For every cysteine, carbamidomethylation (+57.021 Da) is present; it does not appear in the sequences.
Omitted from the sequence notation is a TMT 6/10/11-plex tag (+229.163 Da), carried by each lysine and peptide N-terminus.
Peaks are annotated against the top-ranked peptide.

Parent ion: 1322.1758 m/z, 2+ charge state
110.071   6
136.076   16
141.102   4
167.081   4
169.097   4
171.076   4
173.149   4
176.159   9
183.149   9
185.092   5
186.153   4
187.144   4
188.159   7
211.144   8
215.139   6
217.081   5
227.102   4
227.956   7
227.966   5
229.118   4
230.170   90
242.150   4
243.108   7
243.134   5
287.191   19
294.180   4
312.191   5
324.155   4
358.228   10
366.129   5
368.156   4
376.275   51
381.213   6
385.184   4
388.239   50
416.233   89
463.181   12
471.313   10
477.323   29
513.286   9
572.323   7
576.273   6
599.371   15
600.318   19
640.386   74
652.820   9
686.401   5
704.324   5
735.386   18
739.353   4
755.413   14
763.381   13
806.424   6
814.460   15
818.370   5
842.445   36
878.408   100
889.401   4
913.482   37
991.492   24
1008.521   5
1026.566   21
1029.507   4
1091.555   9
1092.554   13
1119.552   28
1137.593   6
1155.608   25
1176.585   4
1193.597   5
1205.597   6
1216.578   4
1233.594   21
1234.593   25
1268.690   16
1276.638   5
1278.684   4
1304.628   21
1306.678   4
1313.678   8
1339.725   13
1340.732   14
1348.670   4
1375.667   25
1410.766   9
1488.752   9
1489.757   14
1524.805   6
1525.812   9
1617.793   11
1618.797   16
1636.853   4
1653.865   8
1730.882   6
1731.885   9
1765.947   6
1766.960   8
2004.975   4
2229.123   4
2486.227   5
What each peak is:
376.275 → y1+
477.323 → y2+
640.386 → y3+
755.413 → y4+
842.445 → y5+
913.482 → y6+
1026.566 → y7+
1155.608 → y8+
1268.690 → y9+
1339.725 → y10+
1410.766 → y11+
1524.805 → y12+
1765.947 → y14+
287.191 → b1+
416.233 → b2+
513.286 → b3+
600.318 → b4+
763.381 → b5+
878.408 → b6+
991.492 → b7+
1119.552 → b8+
1233.594 → b9+
1304.628 → b10+
1375.667 → b11+
1488.752 → b12+
1617.793 → b13+
1730.882 → b14+
1137.593 → y8-H2O+
388.239 → a2+
572.323 → a4+
735.386 → a5+
1091.555 → a8+
1205.597 → a9+
1276.638 → a10+
1313.678 → parent-NH3++
167.081 → int(PS-H2O)
185.092 → int(PS)
215.139 → int(IE-CO)
227.102 → int(EP)
229.118 → int(DL)
242.150 → int(LQ)
243.108 → int(QN)
243.134 → int(IE)
366.129 → int(SYD)
385.184 → int(QNAA)
463.181 → int(PSYD)
704.324 → int(PSYDLQ)
136.076 → imm. Y
230.170 → whole tag
1234.593 → b9+ M+1
1340.732 → y10+ M+1
1489.757 → b12+ M+1
1525.812 → y12+ M+1
1618.797 → b13+ M+1
1731.885 → b14+ M+1
1766.960 → y14+ M+1
Suggested sequence: GEPSYDLQNAAIEIASDYTK [99%]
Molecular formula: C111[13C]8H185N25[15N]2O40; Monoisotopic mass: 2642.3481 Da; Precursor mass error: -4.2 ppm; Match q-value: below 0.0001; Observed mass: 2642.337 Da

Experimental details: Derived from Drosophila melanogaster. The sample: material: embryos; time: 18-24 h after egg laying; extract: anti-HA immunoprecipitation; mixed conditions: BRWD3-HA IP and Oregon-R control IP, 3 replicates each. The enzyme used for digestion was trypsin. Spectra were recorded on Orbitrap Fusion using HCD fragmentation.